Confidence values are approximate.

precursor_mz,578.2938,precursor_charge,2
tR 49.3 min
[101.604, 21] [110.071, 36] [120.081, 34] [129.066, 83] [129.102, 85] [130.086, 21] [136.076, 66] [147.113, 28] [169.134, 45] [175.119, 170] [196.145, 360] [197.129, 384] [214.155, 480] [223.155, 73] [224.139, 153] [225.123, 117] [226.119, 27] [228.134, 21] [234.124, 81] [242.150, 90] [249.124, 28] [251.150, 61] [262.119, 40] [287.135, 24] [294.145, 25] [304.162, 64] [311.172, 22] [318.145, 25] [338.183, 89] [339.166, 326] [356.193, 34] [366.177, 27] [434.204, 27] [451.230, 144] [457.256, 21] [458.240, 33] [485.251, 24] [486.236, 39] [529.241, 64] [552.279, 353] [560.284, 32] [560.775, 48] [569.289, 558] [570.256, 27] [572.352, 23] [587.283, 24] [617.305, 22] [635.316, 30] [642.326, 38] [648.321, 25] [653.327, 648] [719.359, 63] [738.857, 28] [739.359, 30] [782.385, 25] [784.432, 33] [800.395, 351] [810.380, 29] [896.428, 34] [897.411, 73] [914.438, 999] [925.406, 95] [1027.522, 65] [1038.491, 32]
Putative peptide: QINFTTFER, probability 0.99
Mods: none
Chemical formula: C52H78N14O16
Calculated mass: 1154.5720 Da
Residues whose order the peaks leave open: none
Annotated peaks: 175.12 is y1, 304.16 is y2, 451.23 is y3, 552.28 is y4, 653.33 is y5, 800.40 is y6, 914.44 is y7, 1027.52 is y8, 242.15 is b2, 356.19 is b3, 287.14 is y2-NH3, 434.20 is y3-NH3, 635.32 is y5-H2O, 782.39 is y6-H2O, 896.43 is y7-H2O, 897.41 is y7-NH3, 224.14 is b2-H2O, 225.12 is b2-NH3, 338.18 is b3-H2O, 339.17 is b3-NH3, 485.25 is b4-H2O, 486.24 is b4-NH3, 587.28 is b5-NH3, 214.16 is a2, 569.29 is precursor-H2O++, 228.13 is internal-IN, 234.12 is internal-NF-CO, 249.12 is internal-FT, 262.12 is internal-NF, 120.08 is F immonium

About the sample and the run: The study's record names Sulfurospirillum multivorans and Sulfurospirillum cavolei NBRC 109482. Recorded for this sample: material: cells; extract: crude extract, short SDS gel cleanup. The protease here was trypsin. Acquisition: HCD on Orbitrap Fusion.